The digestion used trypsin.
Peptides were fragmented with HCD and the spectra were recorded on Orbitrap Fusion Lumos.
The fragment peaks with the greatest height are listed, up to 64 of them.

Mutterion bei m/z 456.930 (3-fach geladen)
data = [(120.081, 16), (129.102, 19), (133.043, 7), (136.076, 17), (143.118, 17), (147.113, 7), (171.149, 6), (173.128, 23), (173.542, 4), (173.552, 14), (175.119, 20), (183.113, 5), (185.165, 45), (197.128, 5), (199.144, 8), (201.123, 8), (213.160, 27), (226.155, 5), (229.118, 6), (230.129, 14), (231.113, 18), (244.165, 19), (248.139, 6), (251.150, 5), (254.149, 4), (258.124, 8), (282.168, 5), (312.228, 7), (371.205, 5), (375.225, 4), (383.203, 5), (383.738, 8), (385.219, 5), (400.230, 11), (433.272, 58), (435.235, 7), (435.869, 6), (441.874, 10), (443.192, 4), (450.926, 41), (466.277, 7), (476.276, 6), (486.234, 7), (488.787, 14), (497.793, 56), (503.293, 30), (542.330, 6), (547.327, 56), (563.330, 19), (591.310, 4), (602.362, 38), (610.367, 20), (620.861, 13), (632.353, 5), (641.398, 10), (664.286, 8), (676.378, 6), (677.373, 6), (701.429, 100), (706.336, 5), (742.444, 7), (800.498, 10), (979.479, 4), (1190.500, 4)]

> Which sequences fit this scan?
{"QFVEVRPLPQR": "99%"}

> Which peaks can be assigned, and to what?
| m/z | ion |
|---|---|
| 433.272 | y7++ |
| 497.793 | y8++ |
| 547.327 | y9++ |
| 450.926 | prec-H2O+++ |
| 610.367 | y5+ |
| 175.119 | y1+ |
| 120.081 | imm F |
| 488.787 | y8-H2O++ |
| 620.861 | y10++ |
| 400.230 | y3+ |
| 258.124 | b2-H2O+ |
| 383.738 | y6++ |
| 486.234 | b4-H2O+ |
| 476.276 | b8-H2O++ |
| 248.139 | a2+ |
| 385.219 | internal EVR |
| 371.205 | b6-H2O++ |
| 383.203 | y3-NH3+ |
| 375.225 | y6-NH3++ |

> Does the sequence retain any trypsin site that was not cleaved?
No site was missed.

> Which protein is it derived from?
3'-5' exoribonuclease HELZ2 (Helz2, E9QAM5), residues 205 to 215.

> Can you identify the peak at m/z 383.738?
The ion observed at m/z 383.738 is y6++. It represents the last 6 residues (RPLPQR), charge 2+.